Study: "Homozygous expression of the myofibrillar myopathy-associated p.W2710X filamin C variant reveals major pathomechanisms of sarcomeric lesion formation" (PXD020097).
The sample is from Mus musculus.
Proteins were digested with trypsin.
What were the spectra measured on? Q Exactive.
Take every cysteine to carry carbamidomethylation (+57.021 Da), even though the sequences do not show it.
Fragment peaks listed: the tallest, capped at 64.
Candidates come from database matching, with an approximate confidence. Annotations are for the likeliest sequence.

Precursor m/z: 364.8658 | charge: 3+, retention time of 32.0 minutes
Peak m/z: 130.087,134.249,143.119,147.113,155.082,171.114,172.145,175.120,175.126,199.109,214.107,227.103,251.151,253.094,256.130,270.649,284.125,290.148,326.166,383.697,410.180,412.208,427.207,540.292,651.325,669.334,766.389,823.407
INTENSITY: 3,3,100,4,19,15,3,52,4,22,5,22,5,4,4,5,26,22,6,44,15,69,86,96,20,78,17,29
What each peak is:
y1 175.120
y2 290.148
y3 427.207
y3²⁺ 214.107
y4 540.292
y4²⁺ 270.649
y5 669.334
y6 766.389
y6²⁺ 383.697
y7 823.407
y7²⁺ 412.208
b2 171.114
y3-NH3 410.180
y5-H2O 651.325
y5-H2O²⁺ 326.166
a2 143.119
internal-GP 155.082
internal-PE-CO 199.109
internal-PE 227.103
internal-LH 251.151
internal-HD 253.094
internal-GPE 284.125
Matches:
1. GLVGPELHDR (confidence 99%)
Modifications: none; Formula: C47H77N15O15; Monoisotopic mass: 1091.5724 Da